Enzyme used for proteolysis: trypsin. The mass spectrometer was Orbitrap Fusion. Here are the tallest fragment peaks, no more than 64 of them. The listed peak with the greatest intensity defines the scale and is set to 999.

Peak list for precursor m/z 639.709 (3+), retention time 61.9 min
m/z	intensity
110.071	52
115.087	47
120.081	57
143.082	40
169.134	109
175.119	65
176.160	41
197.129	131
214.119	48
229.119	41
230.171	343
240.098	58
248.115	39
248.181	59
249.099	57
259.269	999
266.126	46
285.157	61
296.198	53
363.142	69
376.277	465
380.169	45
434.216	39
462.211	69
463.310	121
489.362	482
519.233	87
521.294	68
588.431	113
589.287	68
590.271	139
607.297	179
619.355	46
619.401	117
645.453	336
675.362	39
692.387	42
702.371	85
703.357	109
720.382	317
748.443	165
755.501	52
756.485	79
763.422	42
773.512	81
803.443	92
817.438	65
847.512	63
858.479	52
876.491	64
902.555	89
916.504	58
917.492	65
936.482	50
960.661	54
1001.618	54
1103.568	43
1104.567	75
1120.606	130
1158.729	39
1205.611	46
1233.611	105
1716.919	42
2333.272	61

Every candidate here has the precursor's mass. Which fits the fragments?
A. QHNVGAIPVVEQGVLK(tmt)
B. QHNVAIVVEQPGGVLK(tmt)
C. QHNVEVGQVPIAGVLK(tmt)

Answer: A (QHNVGAIPVVEQGVLK(tmt)). The b and y ion matches total 13 for A, 6 for B and 6 for C.

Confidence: near certain
Identified fragments: H immonium = 110.07 | internal PV-CO = 169.13 | internal PV = 197.13 | internal NV = 214.12 | internal VE = 229.12 | intact tag = 230.17 | b2-H2O = 248.12 | b2-NH3 = 249.10 | b2 = 266.13 | internal QGV = 285.16 | internal PVV = 296.20 | b3-NH3 = 363.14 | y1 = 376.28 | b3 = 380.17 | b4-NH3 = 462.21 | y2 = 489.36 | b5-NH3 = 519.23 | y3 = 588.43 | b6-H2O = 589.29 | b6-NH3 = 590.27 | b6 = 607.30 | y4 = 645.45 | a7 = 692.39 | b7-H2O = 702.37 | b7-NH3 = 703.36 | b7 = 720.38 | y5-NH3 = 756.49 | y5 = 773.51 | b8 = 817.44 | y6 = 902.56 | b9 = 916.50 | y7 = 1001.62